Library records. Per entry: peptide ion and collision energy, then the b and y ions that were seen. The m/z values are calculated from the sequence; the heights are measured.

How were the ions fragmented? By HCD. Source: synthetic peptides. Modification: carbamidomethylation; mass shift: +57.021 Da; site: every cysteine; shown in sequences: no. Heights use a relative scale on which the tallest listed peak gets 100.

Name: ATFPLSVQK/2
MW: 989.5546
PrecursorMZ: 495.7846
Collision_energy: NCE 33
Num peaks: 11
147.113 11 y1
173.092 13 b2
275.171 12 y2
336.208 46 y6 2+
374.240 8 y3
409.742 12 y7 2+
417.213 1 b4
461.272 26 y4
574.356 21 y5
671.409 100 y6
818.477 22 y7

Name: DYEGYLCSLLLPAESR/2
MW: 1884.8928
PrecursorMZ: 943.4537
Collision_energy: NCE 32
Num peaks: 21
175.119 4 y1
262.151 16 y2
279.098 12 b2
391.194 2 y3
408.140 5 b3
462.231 3 y4
465.162 13 b4
559.283 100 y5
628.225 8 b5
672.367 33 y6
741.309 5 b6
785.452 23 y7
898.536 9 y8
901.340 1 b7
985.568 19 y9
988.372 1 b8
1101.456 2 b9
1145.598 31 y10
1258.682 19 y11
1421.746 3 y12
1478.767 5 y13

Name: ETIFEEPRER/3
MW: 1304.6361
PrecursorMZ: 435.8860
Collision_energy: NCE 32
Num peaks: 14
175.119 10 y1
231.098 3 b2
279.161 37 y4 2+
304.162 1 y2
343.683 12 y5 2+
344.182 4 b3
408.204 26 y6 2+
481.738 100 y7 2+
538.280 27 y8 2+
557.315 4 y4
588.804 6 y9 2+
686.358 1 y5
815.401 2 y6
962.469 1 y7

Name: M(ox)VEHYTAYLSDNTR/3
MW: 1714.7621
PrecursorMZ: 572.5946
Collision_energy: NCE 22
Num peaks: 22
276.167 1 y2
296.638 8 y5 2+
353.180 14 y6 2+
389.165 5 b6 2+
390.210 6 y3
424.684 7 b7 2+
434.712 9 y7 2+
505.237 18 y4
506.216 19 b8 2+
513.213 1 b4
562.758 10 b9 2+
592.269 100 y5
606.274 5 b10 2+
676.276 2 b5
705.353 31 y6
735.336 2 y12 2+
777.324 4 b6
848.361 40 b7
868.416 9 y7
939.453 3 y8
1011.424 40 b8
1124.508 3 b9

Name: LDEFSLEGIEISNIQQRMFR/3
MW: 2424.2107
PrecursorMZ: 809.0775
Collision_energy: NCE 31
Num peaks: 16
175.119 21 y1
229.118 49 b2
358.161 34 b3
505.229 3 b4
590.306 3 y9 2+
592.261 3 b5
646.848 17 y10 2+
711.370 32 y11 2+
767.912 12 y12 2+
796.422 94 y13 2+
860.944 90 y14 2+
917.486 62 y15 2+
961.002 100 y16 2+
1034.536 47 y17 2+
1099.057 32 y18 2+
1156.571 40 y19 2+

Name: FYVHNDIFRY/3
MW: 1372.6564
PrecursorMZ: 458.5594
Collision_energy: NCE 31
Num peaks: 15
182.081 5 y1
274.137 3 b4 2+
311.139 5 b2
338.182 5 y2
388.672 4 b6 2+
482.735 100 y7 2+
485.251 31 y3
532.270 31 y8 2+
547.266 1 b4
598.335 13 y4
613.801 22 y9 2+
713.362 12 y5
776.336 4 b6
827.405 36 y6
964.464 11 y7

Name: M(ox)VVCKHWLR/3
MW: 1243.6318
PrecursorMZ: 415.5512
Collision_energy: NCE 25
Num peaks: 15
175.119 9 y1
247.111 7 b2
288.203 8 y2
306.174 21 y4 2+
317.656 1 b5 2+
346.180 5 b3
386.186 3 b6 2+
450.237 27 y6 2+
474.282 30 y3
499.771 100 y7 2+
549.305 25 y8 2+
611.341 20 y4
634.305 2 b5
739.436 7 y5
899.467 3 y6

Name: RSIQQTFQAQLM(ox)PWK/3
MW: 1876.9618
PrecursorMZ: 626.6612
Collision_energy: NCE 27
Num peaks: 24
147.113 22 y1
307.174 19 b5 2+
333.192 6 y2
357.224 19 b3
357.698 44 b6 2+
430.245 78 y3
485.283 50 b4
495.262 7 b8 2+
509.263 6 y8 2+
530.780 22 b9 2+
577.280 39 y4
594.810 7 b10 2+
613.342 46 b5
651.352 11 b11 2+
690.364 41 y5
714.389 85 b6
818.423 50 y6
861.458 54 b7
889.460 100 y7
989.516 24 b8
1017.519 69 y8
1060.553 9 b9
1164.587 9 y9
1188.612 7 b10

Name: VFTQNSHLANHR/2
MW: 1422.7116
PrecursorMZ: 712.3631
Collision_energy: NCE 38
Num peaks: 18
175.119 100 y1
247.144 60 b2
312.178 39 y2
348.192 9 b3
374.204 14 y6 2+
417.720 10 y7 2+
426.221 45 y3
474.742 11 y8 2+
497.258 94 y4
589.295 12 y10 2+
610.342 90 y5
662.829 9 y11 2+
747.401 67 y6
834.433 77 y7
927.468 8 b8
948.476 88 y8
1076.534 41 y9
1177.582 48 y10

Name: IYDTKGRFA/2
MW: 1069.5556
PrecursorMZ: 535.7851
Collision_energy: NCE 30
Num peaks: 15
237.123 2 y2
277.155 18 b2
289.674 2 y5 2+
340.198 25 y6 2+
392.182 14 b3
397.711 38 y7 2+
417.727 4 b7 2+
450.246 31 y4
479.243 100 y8 2+
491.261 4 b8 2+
493.229 4 b4
578.341 20 y5
679.389 36 y6
794.416 82 y7
957.479 20 y8